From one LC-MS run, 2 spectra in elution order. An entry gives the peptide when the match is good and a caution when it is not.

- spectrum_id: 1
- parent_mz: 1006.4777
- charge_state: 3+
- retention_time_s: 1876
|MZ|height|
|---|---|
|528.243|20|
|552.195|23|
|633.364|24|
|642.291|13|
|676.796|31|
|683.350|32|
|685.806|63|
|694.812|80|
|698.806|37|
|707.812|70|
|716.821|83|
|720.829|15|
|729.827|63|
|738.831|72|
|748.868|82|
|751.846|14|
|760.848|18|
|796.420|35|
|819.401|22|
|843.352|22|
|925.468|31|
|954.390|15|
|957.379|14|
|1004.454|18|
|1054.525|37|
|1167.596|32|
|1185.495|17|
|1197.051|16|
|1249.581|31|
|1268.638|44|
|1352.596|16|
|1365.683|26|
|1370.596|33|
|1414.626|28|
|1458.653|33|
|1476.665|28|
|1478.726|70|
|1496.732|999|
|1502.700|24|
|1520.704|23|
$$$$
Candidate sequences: not identified

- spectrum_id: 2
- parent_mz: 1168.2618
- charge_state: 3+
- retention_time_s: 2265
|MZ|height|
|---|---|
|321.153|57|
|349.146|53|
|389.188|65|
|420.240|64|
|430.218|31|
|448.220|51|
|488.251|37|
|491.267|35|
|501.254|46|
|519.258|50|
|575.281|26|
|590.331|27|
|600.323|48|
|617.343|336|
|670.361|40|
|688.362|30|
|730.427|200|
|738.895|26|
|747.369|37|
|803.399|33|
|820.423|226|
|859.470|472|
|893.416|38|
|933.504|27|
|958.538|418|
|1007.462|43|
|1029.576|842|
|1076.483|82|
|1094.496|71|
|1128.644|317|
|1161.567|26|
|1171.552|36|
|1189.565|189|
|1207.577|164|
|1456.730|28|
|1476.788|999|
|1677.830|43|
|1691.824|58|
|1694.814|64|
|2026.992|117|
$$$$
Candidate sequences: unknown

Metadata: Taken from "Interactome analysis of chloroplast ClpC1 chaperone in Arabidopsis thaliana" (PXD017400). The material is from Arabidopsis thaliana. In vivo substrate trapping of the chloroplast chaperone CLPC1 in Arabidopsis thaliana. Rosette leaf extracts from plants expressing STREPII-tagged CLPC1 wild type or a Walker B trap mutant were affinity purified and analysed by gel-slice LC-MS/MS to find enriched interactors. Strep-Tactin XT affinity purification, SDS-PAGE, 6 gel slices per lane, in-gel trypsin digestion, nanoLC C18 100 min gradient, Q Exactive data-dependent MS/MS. Recorded for this sample: material: rosette leaf, StrepTactin affinity eluate. Protein digestion was performed with trypsin. Analysis was carried out on Q Exactive.